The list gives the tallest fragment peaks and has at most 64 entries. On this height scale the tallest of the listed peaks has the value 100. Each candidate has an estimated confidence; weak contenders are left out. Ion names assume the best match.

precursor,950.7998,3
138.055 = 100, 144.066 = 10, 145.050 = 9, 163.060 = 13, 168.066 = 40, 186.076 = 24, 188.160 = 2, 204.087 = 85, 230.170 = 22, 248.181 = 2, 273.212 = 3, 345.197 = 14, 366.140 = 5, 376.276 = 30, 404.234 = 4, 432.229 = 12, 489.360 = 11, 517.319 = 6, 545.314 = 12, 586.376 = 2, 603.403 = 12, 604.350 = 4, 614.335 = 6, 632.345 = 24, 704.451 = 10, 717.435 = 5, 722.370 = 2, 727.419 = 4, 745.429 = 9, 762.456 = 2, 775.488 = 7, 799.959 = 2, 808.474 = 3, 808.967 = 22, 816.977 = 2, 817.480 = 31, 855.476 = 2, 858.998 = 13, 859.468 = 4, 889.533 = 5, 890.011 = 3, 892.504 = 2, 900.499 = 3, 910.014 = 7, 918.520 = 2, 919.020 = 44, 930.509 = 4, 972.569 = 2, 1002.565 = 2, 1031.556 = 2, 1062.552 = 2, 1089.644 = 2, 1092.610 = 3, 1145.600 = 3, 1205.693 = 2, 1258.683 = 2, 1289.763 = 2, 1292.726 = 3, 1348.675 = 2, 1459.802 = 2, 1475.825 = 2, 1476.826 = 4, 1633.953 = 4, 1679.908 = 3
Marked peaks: [(376.276, "y1 +K[TMT6plex]"), (489.360, "y2 +I"), (603.403, "y3 +N"), (704.451, "y4 +T"), (775.488, "y5 +A"), (889.533, "y6 +N"), (1089.644, "y8 +SI"), (1289.763, "y10 +SL"), (345.197, "b1 +[TMT6plex]-D"), (432.229, "b2 +S"), (545.314, "b3 +L"), (632.345, "b4 +S"), (745.429, "b5 +I"), (859.468, "b6 +N"), (930.509, "b7 +A"), (1031.556, "b8 +T"), (1145.600, "b9 +N"), (1258.683, "b10 +I"), (586.376, "y3-NH3"), (614.335, "b4-H2O"), (727.419, "b5-H2O"), (404.234, "a2"), (517.319, "a3"), (604.350, "a4"), (717.435, "a5"), (138.055, "ox HexNAc fragment"), (144.066, "ox HexNAc fragment"), (168.066, "ox HexNAc-2H2O"), (186.076, "ox HexNAc-H2O"), (204.087, "ox HexNAc"), (366.140, "ox HexHexNAc"), (817.480, "Y0++"), (919.020, "Y1++"), (1633.953, "Y0"), (230.170, "whole tag")]
What it could be:
- [TMT6plex]-DSLSIN[Glycan:HexNAc2Hex5]ATNIK[TMT6plex] 90%
Mods: a TMT 6/10/11-plex tag on the N-terminus, an N-glycan of composition HexNAc2Hex5 on N6 and a TMT 6/10/11-plex tag on K11
Formula: C111[13C]8H202N18[15N]2O58
Precursor mass error: +3.3 ppm
Intensity explained: 83%
Protein's organism: Homo sapiens
Neutral mass: 2849.378 Da
Order not fixed by the main ion series: none

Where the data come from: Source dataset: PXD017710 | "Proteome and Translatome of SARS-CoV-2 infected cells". The sample was obtained from Homo sapiens. Conditions of this sample: run type: fraction series; material: cells; fraction: 4. Peptides were generated by digestion with trypsin. Note that the data were acquired on Q Exactive HF with HCD fragmentation.